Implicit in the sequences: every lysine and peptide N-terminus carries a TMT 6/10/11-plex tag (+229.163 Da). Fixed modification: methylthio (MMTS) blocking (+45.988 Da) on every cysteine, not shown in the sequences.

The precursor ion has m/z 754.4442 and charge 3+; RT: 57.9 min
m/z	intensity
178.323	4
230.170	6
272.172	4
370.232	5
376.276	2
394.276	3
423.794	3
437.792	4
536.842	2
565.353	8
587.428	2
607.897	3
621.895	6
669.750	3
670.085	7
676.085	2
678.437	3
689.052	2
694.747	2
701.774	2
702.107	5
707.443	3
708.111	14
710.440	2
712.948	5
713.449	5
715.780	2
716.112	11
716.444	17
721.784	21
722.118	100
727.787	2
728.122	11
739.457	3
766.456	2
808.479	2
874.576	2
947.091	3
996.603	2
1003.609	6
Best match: KLSSPTGLLS[+79.9663]PTLRPR (0.99)
Modifications: phosphorylation on S10
Calculated monoisotopic mass: 2260.3074 Da
Mass error: +1.5 ppm
Intensity explained: 28%
Cleavages seen: 9 of 15
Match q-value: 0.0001
Protein: Myosin XVIIIb (Myo18b, E9PV66)
Species: Mus musculus
Stretches of unproven order: L2-S3, P5-T6, P11-R14, P15-R16
Labelled peaks:
230.170 whole tag
272.172 y2
370.232 y6(2+)
394.276 b3(2+)
437.792 b4(2+)
536.842 b6(2+)
565.353 b7(2+)
587.428 b1
621.895 b8(2+)
678.437 b9(2+)
712.948 b10-H3PO4(2+)
713.449 b10-H3PO4(2+)+i
721.784 parent-H3PO4(3+)
739.457 y6
808.479 y7-H3PO4
874.576 b4

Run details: Sampled organism(s): Mus musculus. Recorded for this sample: strain: C57BL/6J; material: quadriceps muscle; extract: TiO2 phosphopeptide enrichment (acetyl-lysine flow-through); sex: male; mixed groups: young, aged, aged + Corylin, pooled reference. Proteins were digested with trypsin. The mass spectrometer was Orbitrap Fusion Lumos.